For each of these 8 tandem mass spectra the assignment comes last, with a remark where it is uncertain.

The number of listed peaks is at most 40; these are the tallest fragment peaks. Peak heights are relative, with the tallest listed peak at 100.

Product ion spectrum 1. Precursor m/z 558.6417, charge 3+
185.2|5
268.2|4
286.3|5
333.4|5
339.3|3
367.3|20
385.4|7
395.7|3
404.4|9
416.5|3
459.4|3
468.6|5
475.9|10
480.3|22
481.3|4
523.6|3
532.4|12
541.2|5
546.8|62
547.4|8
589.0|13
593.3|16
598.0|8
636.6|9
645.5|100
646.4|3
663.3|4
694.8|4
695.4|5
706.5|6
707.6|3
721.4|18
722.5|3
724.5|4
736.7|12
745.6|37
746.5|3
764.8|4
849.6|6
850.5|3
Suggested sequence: KAEATIHISGADLFAK picked at isotope +2
Probability: 25%
Other contenders: none
Assigned peaks:
mz,ion
645.5,b13-H2O++
367.3,b7-H2O++
721.4,y7+
593.3,y5+
589.0,b12-H2O++
736.7,y14++
636.6,y12++
598.0,b12++
722.5,y7+ 13C

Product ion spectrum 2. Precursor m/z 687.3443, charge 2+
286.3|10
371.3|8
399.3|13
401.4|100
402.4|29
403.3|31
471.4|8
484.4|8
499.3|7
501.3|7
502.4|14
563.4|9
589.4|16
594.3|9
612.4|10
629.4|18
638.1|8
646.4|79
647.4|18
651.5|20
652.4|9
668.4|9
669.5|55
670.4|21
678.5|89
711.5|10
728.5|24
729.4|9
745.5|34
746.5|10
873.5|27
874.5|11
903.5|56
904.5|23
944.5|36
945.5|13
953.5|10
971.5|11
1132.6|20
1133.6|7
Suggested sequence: VSGWAQVGSVGNGR
Probability: 90%
Other contenders: none
Assigned peaks:
mz,ion
678.5,precursor-H2O++
646.4,y7+
944.5,y10+
745.5,y8+
403.3,y4+
873.5,y9+
728.5,b7+
629.4,b6+
647.4,y7+ 13C
589.4,y6+
502.4,y5+
945.5,y10+ 13C
874.5,y9+ 13C
971.5,b10+
953.5,b10-H2O+
711.5,b7-NH3+
612.4,b6-NH3+
746.5,y8+ 13C
594.3,y12++
729.4,b7+ 13C
484.4,y5-H2O+
638.1,y13++
501.3,b5+

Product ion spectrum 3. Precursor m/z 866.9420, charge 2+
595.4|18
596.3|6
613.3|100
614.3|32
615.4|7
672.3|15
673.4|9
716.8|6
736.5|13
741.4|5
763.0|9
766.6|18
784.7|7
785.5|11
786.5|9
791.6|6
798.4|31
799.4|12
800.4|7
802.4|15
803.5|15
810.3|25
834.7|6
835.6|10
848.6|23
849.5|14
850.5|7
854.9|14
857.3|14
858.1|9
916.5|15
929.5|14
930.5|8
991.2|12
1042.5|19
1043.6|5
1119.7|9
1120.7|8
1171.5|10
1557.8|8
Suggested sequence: SIVNFELMGKPPEDR picked at isotope +1
Probability: 99%
Other contenders: none
Assigned peaks:
mz,ion
613.3,y5+
614.3,y5+ 13C
798.4,y7+
1042.5,y9+
766.6,y13++
916.5,b8-H2O+
672.3,b6-H2O+
929.5,y8+
857.3,precursor-H2O++
799.4,y7+ 13C
785.5,b7-H2O+
1171.5,y10+
1119.7,b10+
1557.8,b14+
1120.7,b10+ 13C
930.5,y8+ 13C
716.8,y12++
1043.6,y9+ 13C
741.4,y6+

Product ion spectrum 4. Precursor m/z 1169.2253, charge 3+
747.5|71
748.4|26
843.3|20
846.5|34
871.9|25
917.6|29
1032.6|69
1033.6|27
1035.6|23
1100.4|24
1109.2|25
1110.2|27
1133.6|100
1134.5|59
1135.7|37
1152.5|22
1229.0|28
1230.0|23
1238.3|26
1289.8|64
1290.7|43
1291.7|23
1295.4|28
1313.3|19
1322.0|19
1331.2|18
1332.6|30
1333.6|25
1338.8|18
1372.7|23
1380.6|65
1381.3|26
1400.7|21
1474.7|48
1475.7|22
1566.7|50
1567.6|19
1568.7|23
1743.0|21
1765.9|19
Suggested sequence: TAGHPEYGYADGIETTTGPLGQGVTN[Deamidated]AVGMAIAER
Probability: 90%
Other contenders: none
Assigned peaks:
mz,ion
1133.6,y11+
747.5,y7+
1032.6,y10+
1380.6,b28++
1289.8,y13+
1134.5,y11+ 13C
1566.7,b32++
1474.7,y15+ or b30++
1290.7,y13+ 13C
846.5,y8+
1332.6,b13+
917.6,y9+
1295.4,b26++
1033.6,y10+ 13C
748.4,y7+ 13C
871.9,y18++
1109.2,b22++
1333.6,b13+ 13C
1400.7,y14-NH3+
843.3,y17++

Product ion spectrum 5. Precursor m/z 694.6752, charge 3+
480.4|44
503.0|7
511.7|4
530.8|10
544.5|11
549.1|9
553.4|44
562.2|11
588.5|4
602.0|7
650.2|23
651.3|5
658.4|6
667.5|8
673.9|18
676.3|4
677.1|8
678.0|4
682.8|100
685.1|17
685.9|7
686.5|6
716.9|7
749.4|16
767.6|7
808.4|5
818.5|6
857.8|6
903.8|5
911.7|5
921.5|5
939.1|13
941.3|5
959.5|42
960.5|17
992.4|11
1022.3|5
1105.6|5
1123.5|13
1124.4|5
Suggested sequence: DNVGHDAVLTTPIVTDN[Deamidated]GSR
Probability: 85%
Other contenders: none
Assigned peaks:
mz,ion
553.4,b11-H2O++
480.4,y9++
959.5,y9+
650.2,y6+
960.5,y9+ 13C
749.4,y7+
1123.5,b11+
562.2,b11++
530.8,y10++
549.1,y5+
667.5,b13++
716.9,b14++
767.6,b15++
658.4,b13-H2O++
651.3,y6+ 13C
808.4,b8+
1105.6,b11-H2O+
921.5,b9+
1022.3,b10+
1124.4,b11+ 13C
511.7,b10++

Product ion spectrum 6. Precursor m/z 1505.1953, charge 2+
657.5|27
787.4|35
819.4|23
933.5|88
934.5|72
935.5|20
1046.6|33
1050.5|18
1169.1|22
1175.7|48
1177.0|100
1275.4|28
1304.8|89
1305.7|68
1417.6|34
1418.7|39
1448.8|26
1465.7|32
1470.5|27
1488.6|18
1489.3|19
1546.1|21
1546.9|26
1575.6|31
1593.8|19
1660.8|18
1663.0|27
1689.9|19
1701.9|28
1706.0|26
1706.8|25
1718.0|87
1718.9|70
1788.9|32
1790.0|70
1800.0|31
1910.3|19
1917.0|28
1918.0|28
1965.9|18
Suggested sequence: NQEWVFSSDQAGDQIEEINNQMLASR
Probability: 90%
Other contenders: none
Assigned peaks:
mz,ion
1177.0,y21++
1304.8,y11+
933.5,y8+
1718.0,y15+
1718.9,y15+ 13C
1305.7,y11+ 13C
1175.7,y10+
787.4,b6-NH3+
1417.6,y12+
1046.6,y9+
1788.9,y16+
1917.0,y17+
1918.0,y17+ 13C
657.5,b5+
1706.0,b15+
1706.8,b15+ 13C
819.4,y7+
1660.8,y14+

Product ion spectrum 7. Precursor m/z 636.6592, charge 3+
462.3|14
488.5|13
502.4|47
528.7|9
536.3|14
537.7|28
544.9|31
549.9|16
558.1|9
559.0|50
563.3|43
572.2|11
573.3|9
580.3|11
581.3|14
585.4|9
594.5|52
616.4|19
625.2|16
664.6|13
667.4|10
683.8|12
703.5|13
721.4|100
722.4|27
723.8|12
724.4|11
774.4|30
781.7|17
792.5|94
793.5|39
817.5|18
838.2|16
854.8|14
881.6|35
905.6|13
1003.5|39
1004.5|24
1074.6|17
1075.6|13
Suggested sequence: MN[Deamidated]KSELIDAIASATDLSK
Probability: 75%
Other contenders: none
Assigned peaks:
mz,ion
721.4,y7+
792.5,y8+
594.5,b11++
559.0,b10++
502.4,b9++
563.3,y5+
793.5,y8+ 13C
1003.5,b9+
881.6,b17++
774.4,y8-H2O+
722.4,y7+ 13C
1004.5,b9+ 13C
817.5,b7+
781.7,b15++
838.2,b16++
549.9,b10-H2O++
462.3,y4+ or b4+
664.6,b13-H2O++
905.6,y9+
723.8,b14++ or y14++
585.4,b11-H2O++

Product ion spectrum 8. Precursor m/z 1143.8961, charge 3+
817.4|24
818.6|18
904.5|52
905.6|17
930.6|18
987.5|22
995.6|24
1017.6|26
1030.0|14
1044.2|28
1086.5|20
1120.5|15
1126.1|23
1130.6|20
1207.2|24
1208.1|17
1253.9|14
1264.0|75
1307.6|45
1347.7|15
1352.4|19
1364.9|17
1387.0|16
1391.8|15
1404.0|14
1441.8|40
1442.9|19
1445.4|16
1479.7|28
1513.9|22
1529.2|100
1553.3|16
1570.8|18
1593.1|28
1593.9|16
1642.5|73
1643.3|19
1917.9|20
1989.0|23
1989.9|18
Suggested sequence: DLAGN[Deamidated]GVVESSNNQAIDTMAPTLIISDDNVGAVK
Probability: 70%
Other contenders: DLAGNGVVESSNN[Deamidated]QAIDTMAPTLIISDDNVGAVK, 10%; DLAGNGVVESSN[Deamidated]NQAIDTMAPTLIISDDNVGAVK, 5%
Positional isomers that this scan does not fully resolve.
Assigned peaks for the first candidate:
mz,ion
1529.2,b30++
1264.0,b25++
1642.5,b33++
904.5,y9+
1307.6,b26++
1441.8,y14+
1593.1,b32++ or y32-NH3++
1017.6,y10+
817.4,y8+
1207.2,b24++
1989.0,b20+
1130.6,y11+
1917.9,b19+
1086.5,y21++
1352.4,y26++
1442.9,y14+ 13C
1570.8,b16+
930.6,y18++
1989.9,b20+ 13C
905.6,y9+ 13C
1364.9,b27++

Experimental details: Species in the dataset: Bathymodiolus thermophilus and Bathymodiolus azoricus. Sample details: material: gill tissue. Digestion enzyme: trypsin. Expect fragment mass errors of up to 0.5 m/z.